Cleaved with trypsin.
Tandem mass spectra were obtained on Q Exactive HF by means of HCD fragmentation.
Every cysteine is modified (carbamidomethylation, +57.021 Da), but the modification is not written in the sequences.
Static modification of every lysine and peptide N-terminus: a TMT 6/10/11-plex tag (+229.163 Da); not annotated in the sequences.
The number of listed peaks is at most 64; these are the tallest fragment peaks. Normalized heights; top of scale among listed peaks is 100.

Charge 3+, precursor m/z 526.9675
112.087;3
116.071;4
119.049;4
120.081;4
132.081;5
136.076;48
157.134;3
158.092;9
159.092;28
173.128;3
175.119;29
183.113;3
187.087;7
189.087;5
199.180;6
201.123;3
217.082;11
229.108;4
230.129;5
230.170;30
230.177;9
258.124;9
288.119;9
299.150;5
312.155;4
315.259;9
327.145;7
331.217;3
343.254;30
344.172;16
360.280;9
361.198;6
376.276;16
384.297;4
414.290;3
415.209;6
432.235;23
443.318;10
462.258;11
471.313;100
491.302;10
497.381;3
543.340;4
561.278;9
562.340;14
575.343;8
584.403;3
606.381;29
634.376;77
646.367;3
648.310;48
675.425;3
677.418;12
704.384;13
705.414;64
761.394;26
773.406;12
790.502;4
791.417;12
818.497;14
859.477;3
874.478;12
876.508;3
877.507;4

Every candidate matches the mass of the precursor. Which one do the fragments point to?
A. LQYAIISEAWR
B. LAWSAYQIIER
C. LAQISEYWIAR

LQYAIISEAWR, choice A. b and y ions matched in the spectrum: 12 for A, 3 for B and 3 for C.

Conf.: firm, 99%
Annotated peaks: 471.313 (b2+), 634.376 (b3+), 705.414 (b4+), 136.076 (immonium Y), 648.310 (y5+), 230.170 (tag ion), 343.254 (b1+), 175.119 (y1+), 606.381 (a3+), 159.092 (immonium W), 761.394 (y6+), 432.235 (y3+), 344.172 (y2-NH3+), 818.497 (b5+), 677.418 (a4+), 874.478 (y7+), 217.082 (int(SE)), 443.318 (a2+), 258.124 (int(AW)), 288.119 (int(SEA)), 158.092 (y1-NH3+), 561.278 (y4+), 315.259 (a1+), 361.198 (y2+), 415.209 (y3-NH3+), 189.087 (int(SE-CO)), 230.129 (int(AW-CO)), 790.502 (a5+), 173.128 (int(IS-CO)), 201.123 (int(IS)), 183.113 (int(IS-H2O)), 112.087 (immonium R-NH3)